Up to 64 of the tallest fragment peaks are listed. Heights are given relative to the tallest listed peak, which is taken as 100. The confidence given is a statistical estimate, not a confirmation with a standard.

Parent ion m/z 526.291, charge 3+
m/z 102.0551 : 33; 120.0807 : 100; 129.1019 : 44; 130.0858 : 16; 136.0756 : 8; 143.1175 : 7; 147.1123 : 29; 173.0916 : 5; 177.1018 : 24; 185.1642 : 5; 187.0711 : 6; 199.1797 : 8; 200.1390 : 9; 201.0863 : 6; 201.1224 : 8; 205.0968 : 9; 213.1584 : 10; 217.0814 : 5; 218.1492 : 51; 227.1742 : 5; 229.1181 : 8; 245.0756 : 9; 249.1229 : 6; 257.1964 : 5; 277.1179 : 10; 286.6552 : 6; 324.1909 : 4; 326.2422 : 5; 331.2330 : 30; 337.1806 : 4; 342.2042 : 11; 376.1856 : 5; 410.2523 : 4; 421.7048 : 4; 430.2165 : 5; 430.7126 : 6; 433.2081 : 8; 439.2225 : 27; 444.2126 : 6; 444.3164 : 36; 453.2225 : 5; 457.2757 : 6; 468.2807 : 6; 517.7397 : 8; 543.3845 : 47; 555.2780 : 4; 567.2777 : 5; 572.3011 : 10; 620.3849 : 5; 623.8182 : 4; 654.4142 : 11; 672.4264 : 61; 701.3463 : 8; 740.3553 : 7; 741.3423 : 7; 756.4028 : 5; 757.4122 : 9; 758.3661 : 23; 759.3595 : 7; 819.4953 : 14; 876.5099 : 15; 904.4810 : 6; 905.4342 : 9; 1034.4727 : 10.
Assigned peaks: y1 147.1123, y2 218.1492, y3 331.2330, y4 444.3164, y5 543.3845, y6 672.4264, y7 819.4953, y7 2+ 410.2523, y8 876.5099, b2 257.1964, b2 2+ 129.1019, b4 457.2757, b5 572.3011, b5 2+ 286.6552, b6 701.3463, b7 758.3661, b8 905.4342, b8 2+ 453.2225, b9 1034.4727, b9 2+ 517.7397, b10 2+ 567.2777, b11 2+ 623.8182, y1-NH3 130.0858, y2-H2O 200.1390, y2-NH3 201.1224, y6-H2O 654.4142, b5-NH3 555.2780, b7-H2O 740.3553, b7-NH3 741.3423, b8-H2O 2+ 444.2126, int. AE-CO 173.0916, int. GF-CO 177.1018, int. VL-CO 185.1642, int. EG 187.0711, int. LI-CO 199.1797, int. AE 201.0863, int. GF 205.0968, int. VL 213.1584, int. ED-CO 217.0814, int. LI 227.1742, int. EV 229.1181, int. ED 245.0756, int. FE-CO 249.1229, int. FE 277.1179, int. EVL-H2O 324.1909, int. VLI 326.2422, int. EVL 342.2042, int. FEV 376.1856, int. GFEV 433.2081, immonium E 102.0551, immonium F 120.0807
ID: KKAEDEGFEVLIAK
Assignment confidence: 0.99
Modified residues: none | Matched intensity: 89% | From protein: Dihydrolipoyl dehydrogenase (AXG93_369s1030, A0A176VSI1) | Position in protein: 469-482 | Protein's organism: Marchantia polymorpha | Order not shown by the fragments: A3-E4

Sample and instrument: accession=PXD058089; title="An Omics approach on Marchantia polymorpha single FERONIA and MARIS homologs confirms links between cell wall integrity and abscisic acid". Organism: Marchantia polymorpha. Conditions of this sample: run type: fraction series; material: thallus with rhizoids; pooled conditions: Tak-1, Tak-2, Mpfer-1, Mpmri-1; extract: strong cation exchange fractionation; fraction: SCX fraction 8. The peptides result from digestion with trypsin. Data were collected with HCD fragmentation on Q Exactive Plus.